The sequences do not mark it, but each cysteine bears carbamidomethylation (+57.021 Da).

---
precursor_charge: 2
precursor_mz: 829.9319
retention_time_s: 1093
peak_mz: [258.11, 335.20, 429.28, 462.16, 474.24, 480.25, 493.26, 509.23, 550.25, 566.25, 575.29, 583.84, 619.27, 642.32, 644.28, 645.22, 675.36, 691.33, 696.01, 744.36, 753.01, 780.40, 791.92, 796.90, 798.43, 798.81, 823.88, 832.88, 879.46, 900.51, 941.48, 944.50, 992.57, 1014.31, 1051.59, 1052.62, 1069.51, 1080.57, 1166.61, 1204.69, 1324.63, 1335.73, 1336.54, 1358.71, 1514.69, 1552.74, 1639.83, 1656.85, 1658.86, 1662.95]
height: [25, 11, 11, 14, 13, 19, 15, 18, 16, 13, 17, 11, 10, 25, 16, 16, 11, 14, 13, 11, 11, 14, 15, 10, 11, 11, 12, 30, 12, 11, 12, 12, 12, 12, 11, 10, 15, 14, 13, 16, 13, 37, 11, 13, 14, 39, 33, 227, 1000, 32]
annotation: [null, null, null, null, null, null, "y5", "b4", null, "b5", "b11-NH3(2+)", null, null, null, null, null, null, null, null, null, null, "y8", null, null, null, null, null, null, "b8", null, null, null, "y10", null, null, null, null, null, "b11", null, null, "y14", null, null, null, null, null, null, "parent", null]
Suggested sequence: HWGQGTLVTVSSASTK - more likely than not

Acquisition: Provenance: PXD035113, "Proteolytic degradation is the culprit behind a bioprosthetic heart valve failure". The sample was taken from Homo sapiens. Digestion enzyme: trypsin. The measurements were made on maXis.